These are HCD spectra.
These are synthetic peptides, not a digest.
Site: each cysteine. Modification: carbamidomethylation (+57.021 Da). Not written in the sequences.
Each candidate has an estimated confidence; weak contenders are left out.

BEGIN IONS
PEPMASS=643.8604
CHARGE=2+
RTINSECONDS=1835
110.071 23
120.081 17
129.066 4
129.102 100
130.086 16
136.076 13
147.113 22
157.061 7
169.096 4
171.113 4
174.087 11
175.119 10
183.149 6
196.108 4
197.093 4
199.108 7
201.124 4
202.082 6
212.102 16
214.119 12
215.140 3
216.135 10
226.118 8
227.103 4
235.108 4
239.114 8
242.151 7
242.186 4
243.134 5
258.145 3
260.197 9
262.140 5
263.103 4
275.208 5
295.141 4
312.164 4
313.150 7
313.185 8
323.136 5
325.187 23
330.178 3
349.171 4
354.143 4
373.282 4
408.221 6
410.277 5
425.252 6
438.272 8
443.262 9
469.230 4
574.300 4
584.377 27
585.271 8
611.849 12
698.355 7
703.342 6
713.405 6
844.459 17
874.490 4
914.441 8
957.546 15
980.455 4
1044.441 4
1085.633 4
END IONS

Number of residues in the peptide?
11 residues in total.

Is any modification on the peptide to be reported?
Nope.

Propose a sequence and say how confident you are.
NSKLMEPNLIK [firm]

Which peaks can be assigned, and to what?
ion	m/z
y(1)-H2O	129.10
y(1)-NH3	130.09
y(1)	147.11
a(2)	174.09
b(2)	202.08
y(2)-H2O	242.19
y(2)	260.20
b(3)-H2O	312.16
b(3)-NH3	313.15
internal PNL	325.19
b(3)	330.18
y(3)	373.28
b(4)-H2O	425.25
internal PNLI	438.27
b(4)	443.26
b(5)	574.30
y(5)	584.38
b(6)	703.34
y(7)	844.46
b(8)	914.44
y(8)	957.55
y(9)	1085.63

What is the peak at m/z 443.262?
That peak, m/z 443.262, is b(4): the first 4 residues (NSKL), charge 1+.

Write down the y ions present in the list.
y1, y2, y3, y5, y7, y8 and y9.

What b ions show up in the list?
b2, b3, b4, b5, b6 and b8.

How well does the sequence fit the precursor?
The calculated m/z is 643.8605, so the error is -0.1 ppm.